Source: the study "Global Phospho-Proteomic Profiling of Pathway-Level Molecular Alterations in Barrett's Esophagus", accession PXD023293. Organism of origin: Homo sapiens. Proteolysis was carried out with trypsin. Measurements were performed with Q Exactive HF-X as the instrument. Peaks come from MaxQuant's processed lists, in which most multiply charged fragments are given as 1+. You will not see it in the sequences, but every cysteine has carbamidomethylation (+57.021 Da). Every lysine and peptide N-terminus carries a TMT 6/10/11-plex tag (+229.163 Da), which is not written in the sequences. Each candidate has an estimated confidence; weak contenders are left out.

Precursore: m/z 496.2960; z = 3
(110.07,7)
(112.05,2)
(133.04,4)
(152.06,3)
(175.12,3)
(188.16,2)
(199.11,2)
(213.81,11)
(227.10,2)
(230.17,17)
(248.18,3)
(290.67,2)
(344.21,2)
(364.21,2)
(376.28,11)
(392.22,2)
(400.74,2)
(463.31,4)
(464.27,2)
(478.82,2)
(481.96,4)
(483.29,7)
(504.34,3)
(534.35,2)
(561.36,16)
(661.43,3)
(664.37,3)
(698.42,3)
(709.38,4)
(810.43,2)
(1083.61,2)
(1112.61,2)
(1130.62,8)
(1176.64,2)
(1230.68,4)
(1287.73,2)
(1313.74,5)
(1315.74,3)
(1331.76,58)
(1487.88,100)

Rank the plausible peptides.
1. NRPETVGQK [almost certain]

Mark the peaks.
y1 at 376.28; y2 at 504.34; y3 at 561.36; b1 at 344.21; b2-NH3 at 483.29; b3-NH3 2+ at 290.67; b4-NH3 at 709.38; b5-NH3 at 810.43; tag ion at 230.17

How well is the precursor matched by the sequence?
Using the theoretical m/z of 496.2963, one obtains an error of -0.5 ppm.

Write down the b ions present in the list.
b1.

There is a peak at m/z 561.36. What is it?
That peak, m/z 561.36, is y3: the last 3 residues (GQK), charge 1+.

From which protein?
Coiled-coil domain-containing protein 71 (CCDC71, Q8IV32), residues 381 to 389.